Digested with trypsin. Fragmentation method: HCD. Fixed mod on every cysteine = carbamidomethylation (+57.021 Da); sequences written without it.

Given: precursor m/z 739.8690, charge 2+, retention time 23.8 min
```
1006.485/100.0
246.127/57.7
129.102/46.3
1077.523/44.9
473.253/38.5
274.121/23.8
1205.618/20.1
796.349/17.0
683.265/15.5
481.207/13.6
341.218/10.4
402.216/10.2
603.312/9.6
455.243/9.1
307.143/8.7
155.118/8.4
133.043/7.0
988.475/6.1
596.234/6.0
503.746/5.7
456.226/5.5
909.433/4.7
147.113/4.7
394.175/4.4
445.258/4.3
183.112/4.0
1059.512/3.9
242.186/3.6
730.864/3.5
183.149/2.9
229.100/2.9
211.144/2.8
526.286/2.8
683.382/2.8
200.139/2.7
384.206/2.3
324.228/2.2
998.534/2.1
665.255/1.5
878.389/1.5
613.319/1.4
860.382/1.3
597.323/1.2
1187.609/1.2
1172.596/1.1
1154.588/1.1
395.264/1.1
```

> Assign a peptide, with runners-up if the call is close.
CLKAPILSDSSCK 99%

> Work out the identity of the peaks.
147.113 y1 | 307.143 y2 | 394.175 y3 | 481.207 y4 | 596.234 y5 | 683.265 y6 | 796.349 y7 | 909.433 y8 | 1006.485 y9 | 503.746 y9++ | 1077.523 y10 | 1205.618 y11 | 603.312 y11++ | 274.121 b2 | 402.216 b3 | 473.253 b4 | 998.534 b9 | 1172.596 b11 | 129.102 y1-H2O | 665.255 y6-H2O | 988.475 y9-H2O | 1059.512 y10-H2O | 1187.609 y11-H2O | 384.206 b3-H2O | 455.243 b4-H2O | 456.226 b4-NH3 | 1154.588 b11-H2O | 133.043 a1 | 246.127 a2 | 445.258 a4 | 730.864 precursor-H2O++ | 183.149 int PI-CO | 200.139 int KA | 211.144 int PI | 242.186 int LK | 324.228 int PIL | 395.264 int APIL | 526.286 int PILSD | 613.319 int PILSDS

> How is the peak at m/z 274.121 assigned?
m/z 274.121, ion b2, the first 2 residues (CL), charge 1+.

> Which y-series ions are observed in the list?
y1, y2, y3, y4, y5, y6, y7, y8, y9, y10 and y11.